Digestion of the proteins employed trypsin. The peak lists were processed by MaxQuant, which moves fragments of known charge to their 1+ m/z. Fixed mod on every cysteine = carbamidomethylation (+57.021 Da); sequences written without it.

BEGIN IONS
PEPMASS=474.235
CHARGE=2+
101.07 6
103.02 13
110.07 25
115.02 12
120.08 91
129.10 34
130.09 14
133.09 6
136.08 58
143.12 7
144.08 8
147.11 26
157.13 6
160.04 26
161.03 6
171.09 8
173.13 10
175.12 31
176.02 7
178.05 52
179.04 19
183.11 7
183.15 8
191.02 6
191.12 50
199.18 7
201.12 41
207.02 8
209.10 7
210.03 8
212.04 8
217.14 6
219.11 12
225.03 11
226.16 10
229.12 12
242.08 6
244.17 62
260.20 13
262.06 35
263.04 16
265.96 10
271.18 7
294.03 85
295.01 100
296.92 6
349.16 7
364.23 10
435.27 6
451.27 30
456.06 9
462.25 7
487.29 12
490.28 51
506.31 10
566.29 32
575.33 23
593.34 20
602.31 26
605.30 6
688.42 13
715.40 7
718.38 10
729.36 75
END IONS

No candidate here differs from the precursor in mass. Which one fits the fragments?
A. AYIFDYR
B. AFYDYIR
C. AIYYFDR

Option: B; peptide: AFYDYIR.

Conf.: good, 90%
Labelled peaks:
120.08: immonium F
136.08: immonium Y
175.12: y1
191.12: a2
219.11: b2
271.18: y2-NH3
451.27: y3
566.29: y4
729.36: y5